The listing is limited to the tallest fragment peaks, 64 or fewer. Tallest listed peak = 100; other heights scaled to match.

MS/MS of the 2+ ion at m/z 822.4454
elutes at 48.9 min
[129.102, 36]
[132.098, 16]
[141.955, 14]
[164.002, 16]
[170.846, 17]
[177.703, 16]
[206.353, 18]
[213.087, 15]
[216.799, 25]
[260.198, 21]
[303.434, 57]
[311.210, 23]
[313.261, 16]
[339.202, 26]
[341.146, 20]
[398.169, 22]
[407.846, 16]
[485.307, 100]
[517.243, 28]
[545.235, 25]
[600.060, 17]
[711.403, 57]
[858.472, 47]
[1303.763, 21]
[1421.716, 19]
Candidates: {"PDQGFIKFPEPGAIK": 0.99}
Modifications: none | Chemical formula: C78H118N18O21 | Calculated mass: 1642.8719 Da | Bond coverage: 8 of 14 | Observed mass: 1642.876 Da | Order taken from the database: P1-D2, I6-K7, P9-E10, P11-A13, I14-K15
Peak identities:
[129.102, 36] [y1-H2O]
[132.098, 16] [n/a]
[141.955, 14] [n/a]
[164.002, 16] [n/a]
[170.846, 17] [n/a]
[177.703, 16] [n/a]
[206.353, 18] [n/a]
[213.087, 15] [b2]
[216.799, 25] [n/a]
[260.198, 21] [y2]
[303.434, 57] [n/a]
[311.210, 23] [n/a]
[313.261, 16] [n/a]
[339.202, 26] [int(PGAI)]
[341.146, 20] [b3]
[398.169, 22] [b4]
[407.846, 16] [n/a]
[485.307, 100] [y5]
[517.243, 28] [a5]
[545.235, 25] [b5]
[600.060, 17] [n/a]
[711.403, 57] [y7]
[858.472, 47] [y8]
[1303.763, 21] [n/a]
[1421.716, 19] [n/a]

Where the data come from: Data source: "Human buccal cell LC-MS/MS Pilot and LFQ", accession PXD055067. The biological source of the sample is Homo sapiens. Conditions of this sample: material: buccal epithelial cells; clinical group: healthy control. Protease used: trypsin. Fragmentation was carried out by HCD, with Q Exactive HF-X as the instrument.